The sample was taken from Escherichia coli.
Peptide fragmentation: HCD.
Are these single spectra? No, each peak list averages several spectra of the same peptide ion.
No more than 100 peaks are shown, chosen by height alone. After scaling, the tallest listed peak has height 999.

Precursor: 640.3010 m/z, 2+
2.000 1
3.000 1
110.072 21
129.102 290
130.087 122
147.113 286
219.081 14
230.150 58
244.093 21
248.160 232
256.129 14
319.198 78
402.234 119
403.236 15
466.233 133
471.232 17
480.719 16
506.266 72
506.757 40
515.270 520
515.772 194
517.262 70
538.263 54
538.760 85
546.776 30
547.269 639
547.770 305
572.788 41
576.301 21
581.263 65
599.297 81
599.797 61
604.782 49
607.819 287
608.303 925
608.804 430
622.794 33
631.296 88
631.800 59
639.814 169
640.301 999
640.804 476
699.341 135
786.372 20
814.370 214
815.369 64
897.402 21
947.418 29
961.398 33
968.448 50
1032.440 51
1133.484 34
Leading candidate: AN(+0.98)QRLDN(+0.98)M(+15.99)ATK - 0.99
Elemental formula: C50H86N16O21S; Monoisotopic mass: 1278.5874 Da; Protein's organism: Escherichia coli
Identified fragments:
- 129.102: y1-H2O
- 130.087: y1-NH3
- 147.113: y1
- 219.081: internal M(+15.99)A
- 230.150: y2-H2O
- 244.093: internal N(+0.98)Q
- 248.160: y2
- 319.198: y3
- 402.234: y4-CH4SO
- 403.236: y4-CH4SO M+1
- 466.233: y4
- 471.232: b4
- 515.270: y9-CH4SO++
- 515.772: y9-CH4SO++ M+1
- 517.262: y5-CH4SO
- 538.263: y9-H2O++
- 538.760: y9-NH3++
- 547.269: y9++
- 547.770: y9++ M+1
- 572.788: y10-CH4SO++
- 581.263: y5
- 604.782: y10++
- 608.303: parent-CH4SO++
- 608.804: parent-CH4SO++ M+1
- 631.296: parent-H2O++
- 631.800: parent-H2O++ M+1
- 640.301: parent++
- 640.804: parent++ M+1
- 699.341: b6
- 786.372: a7
- 814.370: b7
- 815.369: b7 M+1
- 897.402: b8-CH4SO
- 961.398: b8
- 968.448: b9-CH4SO
- 1032.440: b9
- 1133.484: b10